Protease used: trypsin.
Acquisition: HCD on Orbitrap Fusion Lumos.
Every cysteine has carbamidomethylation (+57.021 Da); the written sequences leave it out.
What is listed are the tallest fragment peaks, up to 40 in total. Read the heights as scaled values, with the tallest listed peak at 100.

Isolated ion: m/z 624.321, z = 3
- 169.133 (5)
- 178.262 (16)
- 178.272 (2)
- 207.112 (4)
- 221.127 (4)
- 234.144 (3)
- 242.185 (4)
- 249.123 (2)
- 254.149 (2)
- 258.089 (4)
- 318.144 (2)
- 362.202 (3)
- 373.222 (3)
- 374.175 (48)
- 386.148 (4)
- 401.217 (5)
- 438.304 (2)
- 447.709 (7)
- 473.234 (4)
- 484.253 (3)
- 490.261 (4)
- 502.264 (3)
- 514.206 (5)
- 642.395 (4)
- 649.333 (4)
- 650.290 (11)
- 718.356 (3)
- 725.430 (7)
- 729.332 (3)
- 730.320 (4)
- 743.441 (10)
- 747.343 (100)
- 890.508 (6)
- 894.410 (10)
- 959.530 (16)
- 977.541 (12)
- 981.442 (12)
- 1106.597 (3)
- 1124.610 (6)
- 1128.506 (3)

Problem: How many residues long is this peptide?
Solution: It has 16 residues.

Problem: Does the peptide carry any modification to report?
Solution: No, nothing to report.

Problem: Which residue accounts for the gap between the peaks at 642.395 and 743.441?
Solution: A gap of 101.046 fits threonine (T), residue mass 101.048.

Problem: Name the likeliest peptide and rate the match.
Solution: KLPVGFTFSFPCQQSK [firm]

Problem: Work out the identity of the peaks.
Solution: 221.127 internal FT-28 | 234.144 y2 | 242.185 b2 | 249.123 internal FT | 254.149 internal PVG | 258.089 internal PC | 362.202 y3 | 374.175 y6^2 | 386.148 internal PCQ | 401.217 internal PVGF | 438.304 b4 | 447.709 y7^2 | 473.234 y4-17 | 490.261 y4 | 502.264 internal PVGFT | 514.206 internal PCQQ | 642.395 b6 | 649.333 internal PVGFTF | 650.290 y5 | 725.430 b7-18 | 729.332 y6-18 | 730.320 y6-17 | 743.441 b7 | 747.343 y6 | 890.508 b8 | 894.410 y7 | 959.530 b9-18 | 977.541 b9 | 981.442 y8 | 1106.597 b10-18 | 1124.610 b10 | 1128.506 y9